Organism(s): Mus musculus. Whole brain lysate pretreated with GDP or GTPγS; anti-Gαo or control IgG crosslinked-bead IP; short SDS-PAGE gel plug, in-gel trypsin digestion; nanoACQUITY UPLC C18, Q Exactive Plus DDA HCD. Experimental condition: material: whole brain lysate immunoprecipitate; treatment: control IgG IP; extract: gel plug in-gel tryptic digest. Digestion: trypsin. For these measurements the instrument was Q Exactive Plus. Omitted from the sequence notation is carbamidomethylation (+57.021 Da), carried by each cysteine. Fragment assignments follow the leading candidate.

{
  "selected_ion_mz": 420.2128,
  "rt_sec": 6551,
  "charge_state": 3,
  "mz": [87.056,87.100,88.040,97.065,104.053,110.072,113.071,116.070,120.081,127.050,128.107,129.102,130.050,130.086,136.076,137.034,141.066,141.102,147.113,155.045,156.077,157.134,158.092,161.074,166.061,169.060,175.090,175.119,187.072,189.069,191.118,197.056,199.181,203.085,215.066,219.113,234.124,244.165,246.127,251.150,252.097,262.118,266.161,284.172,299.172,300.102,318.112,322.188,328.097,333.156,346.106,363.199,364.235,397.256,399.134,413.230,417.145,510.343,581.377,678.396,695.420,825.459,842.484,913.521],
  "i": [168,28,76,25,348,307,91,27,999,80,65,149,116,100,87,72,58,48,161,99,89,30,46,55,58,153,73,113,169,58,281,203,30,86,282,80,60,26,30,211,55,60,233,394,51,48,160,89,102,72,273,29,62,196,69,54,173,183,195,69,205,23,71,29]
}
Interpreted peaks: y1 147.113, y2 284.172, y3 397.256, y4 510.343, y5 581.377, y6 695.420, y7 842.484, y8 913.521, b2 215.066, b3 346.106, b4 417.145, y1-H2O 129.102, y1-NH3 130.086, y2-H2O 266.161, y6-NH3 678.396, y7-NH3 825.459, y7-NH3^2 413.230, b2-H2O 197.056, b3-H2O 328.097, b4-H2O 399.134, a1 130.050, a2 187.072, a3 318.112, internal GM-CO 161.074, internal MA-CO 175.090, internal GM 189.069, internal AF-CO 191.118, internal MA 203.085, internal AF 219.113, internal FN-CO 234.124, internal IH 251.150, internal FN 262.118, internal NAL 299.172, internal AFN 333.156, internal LIH 364.235, immonium N 87.056, immonium D 88.040, immonium M 104.053, immonium H 110.072, immonium F 120.081
Peptide: [+42.0106]-DGMAFNALIHK
Est. probability: 0.85
Molecular formula: C56H87N15O16S
Error: -0.8 ppm
Explained intensity: 82%
Cleavages seen: 9 of 10
Measured neutral mass: 1257.617 Da
Stretches of unproven order: D1-G2